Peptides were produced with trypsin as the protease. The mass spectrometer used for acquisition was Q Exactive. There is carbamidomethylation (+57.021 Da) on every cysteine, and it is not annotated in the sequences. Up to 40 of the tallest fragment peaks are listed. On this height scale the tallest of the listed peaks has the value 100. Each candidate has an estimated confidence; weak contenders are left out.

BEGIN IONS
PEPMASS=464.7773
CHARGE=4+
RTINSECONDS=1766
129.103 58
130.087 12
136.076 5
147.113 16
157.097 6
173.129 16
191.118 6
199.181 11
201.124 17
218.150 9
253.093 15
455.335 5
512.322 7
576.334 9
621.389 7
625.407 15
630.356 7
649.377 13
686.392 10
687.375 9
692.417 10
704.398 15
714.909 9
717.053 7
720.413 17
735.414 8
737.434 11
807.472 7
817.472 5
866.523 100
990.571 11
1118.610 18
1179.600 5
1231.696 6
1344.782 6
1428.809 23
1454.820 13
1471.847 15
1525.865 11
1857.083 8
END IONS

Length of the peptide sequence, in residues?
Its length is 18 residues.

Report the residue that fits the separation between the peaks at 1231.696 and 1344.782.
Gap 113.086: leucine or isoleucine (L/I), residue mass 113.084.

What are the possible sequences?
GVVKQIIHDPGRGAPLAK (99%)

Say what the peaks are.
129.103 [a2+], 130.087 [y1-NH3+], 147.113 [y1+], 157.097 [b2+], 201.124 [y2-NH3+], 218.150 [y2+], 253.093 [internal-HD], 512.322 [b5+], 625.407 [b6+], 714.909 [b14++], 866.523 [y9+], 990.571 [b9+], 1118.610 [y11+], 1231.696 [y12+], 1344.782 [y13+], 1428.809 [b14+], 1454.820 [y14-H2O+], 1525.865 [b15+]

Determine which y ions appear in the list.
y1, y2, y9, y11, y12 and y13.

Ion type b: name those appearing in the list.
b2, b5, b6, b9, b14 and b15.